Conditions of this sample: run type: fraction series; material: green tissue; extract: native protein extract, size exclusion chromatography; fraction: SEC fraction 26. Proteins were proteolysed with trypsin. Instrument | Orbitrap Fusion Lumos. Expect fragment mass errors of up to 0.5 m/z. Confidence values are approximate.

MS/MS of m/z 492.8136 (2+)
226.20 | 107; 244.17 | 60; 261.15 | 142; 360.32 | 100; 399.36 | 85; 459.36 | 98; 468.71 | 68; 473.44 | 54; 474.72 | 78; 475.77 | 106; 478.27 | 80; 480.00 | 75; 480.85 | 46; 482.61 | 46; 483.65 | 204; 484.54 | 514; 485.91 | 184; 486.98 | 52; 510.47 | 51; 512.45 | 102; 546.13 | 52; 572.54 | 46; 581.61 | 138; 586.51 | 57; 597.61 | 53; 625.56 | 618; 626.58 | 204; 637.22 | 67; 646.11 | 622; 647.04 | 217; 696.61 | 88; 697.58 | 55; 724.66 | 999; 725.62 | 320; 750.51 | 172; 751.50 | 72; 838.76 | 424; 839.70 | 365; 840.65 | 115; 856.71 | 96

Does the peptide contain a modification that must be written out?
No modification to report.

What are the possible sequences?
RLEIIVNK
Probability correct: 0.99

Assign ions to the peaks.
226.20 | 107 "n/a"; 244.17 | 60 "y2-NH3"; 261.15 | 142 "y2"; 360.32 | 100 "y3"; 399.36 | 85 "b3"; 459.36 | 98 "n/a"; 468.71 | 68 "n/a"; 473.44 | 54 "y4"; 474.72 | 78 "n/a"; 475.77 | 106 "n/a"; 478.27 | 80 "n/a"; 480.00 | 75 "n/a"; 480.85 | 46 "n/a"; 482.61 | 46 "n/a"; 483.65 | 204 "n/a"; 484.54 | 514 "n/a"; 485.91 | 184 "n/a"; 486.98 | 52 "n/a"; 510.47 | 51 "n/a"; 512.45 | 102 "b4"; 546.13 | 52 "n/a"; 572.54 | 46 "n/a"; 581.61 | 138 "n/a"; 586.51 | 57 "y5"; 597.61 | 53 "a5"; 625.56 | 618 "b5"; 626.58 | 204 "b5 iso1"; 637.22 | 67 "n/a"; 646.11 | 622 "n/a"; 647.04 | 217 "n/a"; 696.61 | 88 "a6"; 697.58 | 55 "n/a"; 724.66 | 999 "b6"; 725.62 | 320 "b6 iso1"; 750.51 | 172 "n/a"; 751.50 | 72 "n/a"; 838.76 | 424 "b7"; 839.70 | 365 "n/a"; 840.65 | 115 "n/a"; 856.71 | 96 "n/a"

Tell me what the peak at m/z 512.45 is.
The m/z 512.45 peak is b4, meaning the first 4 residues (RLEI), charge 1+.